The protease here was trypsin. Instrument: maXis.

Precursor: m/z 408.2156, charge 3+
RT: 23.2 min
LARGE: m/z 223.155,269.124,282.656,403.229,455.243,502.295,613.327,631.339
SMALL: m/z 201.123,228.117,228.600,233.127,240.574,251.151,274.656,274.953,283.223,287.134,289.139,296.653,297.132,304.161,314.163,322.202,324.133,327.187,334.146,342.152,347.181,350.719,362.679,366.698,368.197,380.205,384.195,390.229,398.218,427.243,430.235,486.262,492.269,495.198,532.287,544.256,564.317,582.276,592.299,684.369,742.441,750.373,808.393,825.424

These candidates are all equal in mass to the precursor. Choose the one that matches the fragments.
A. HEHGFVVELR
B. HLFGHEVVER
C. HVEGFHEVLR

B, peptide HLFGHEVVER. How many b and y ions match? 0 for A, 10 for B and 1 for C.

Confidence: firm, 99%
Ion assignments: 223.155 [a2], 251.151 [b2], 287.134 [y2-NH3], 296.653 [b5²⁺], 304.161 [y2], 324.133 [internal-GHE], 380.205 [b3-H2O], 398.218 [b3], 403.229 [y3], 427.243 [a4], 455.243 [b4], 502.295 [y4], 592.299 [b5], 613.327 [y5-H2O], 631.339 [y5], 808.393 [y7-NH3], 825.424 [y7]